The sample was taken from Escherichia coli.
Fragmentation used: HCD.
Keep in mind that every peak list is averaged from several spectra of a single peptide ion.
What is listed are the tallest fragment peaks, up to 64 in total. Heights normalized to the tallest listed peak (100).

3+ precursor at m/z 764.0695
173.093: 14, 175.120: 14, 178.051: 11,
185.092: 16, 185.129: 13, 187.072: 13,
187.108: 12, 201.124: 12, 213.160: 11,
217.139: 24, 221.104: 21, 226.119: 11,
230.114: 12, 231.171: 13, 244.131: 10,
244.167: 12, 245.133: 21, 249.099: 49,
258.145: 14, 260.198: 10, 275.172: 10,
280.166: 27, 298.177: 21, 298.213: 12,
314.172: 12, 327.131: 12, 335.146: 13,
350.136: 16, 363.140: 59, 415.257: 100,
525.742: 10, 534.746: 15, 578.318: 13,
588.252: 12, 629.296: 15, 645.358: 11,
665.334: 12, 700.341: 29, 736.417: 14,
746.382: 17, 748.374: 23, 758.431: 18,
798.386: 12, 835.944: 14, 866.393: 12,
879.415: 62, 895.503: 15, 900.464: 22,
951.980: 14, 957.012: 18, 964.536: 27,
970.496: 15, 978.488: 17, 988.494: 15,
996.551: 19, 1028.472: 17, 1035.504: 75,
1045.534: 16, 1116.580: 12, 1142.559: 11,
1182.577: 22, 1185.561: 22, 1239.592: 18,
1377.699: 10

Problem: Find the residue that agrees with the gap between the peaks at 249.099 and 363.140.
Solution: Difference 114.041, in line with asparagine (N) (residue mass 114.043).

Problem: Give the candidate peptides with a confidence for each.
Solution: {"Q(pyro)HNPQLHETLLTHLEQLQK": "very high, 99%"}

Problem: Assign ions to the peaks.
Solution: a2 (221.104); b2 (249.099); y2-17 (258.145); y2 (275.172); a3 (335.146); b3 (363.140); b9-18(2+) (525.742); b9(2+) (534.746); b5 (588.252); y5 (645.358); y7 (895.503); b16(2+) (951.980); y16(2+) (964.536); y8 (996.551); b12-18 (1377.699)

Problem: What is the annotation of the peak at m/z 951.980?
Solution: It is b16(2+) at m/z 951.980: the first 16 residues (QHNPQLHETLLTHLEQ), charge 2+.

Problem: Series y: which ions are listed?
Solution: y2, y5, y7, y8 and y16.

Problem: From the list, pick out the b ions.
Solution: b2, b3, b5, b9 and b16.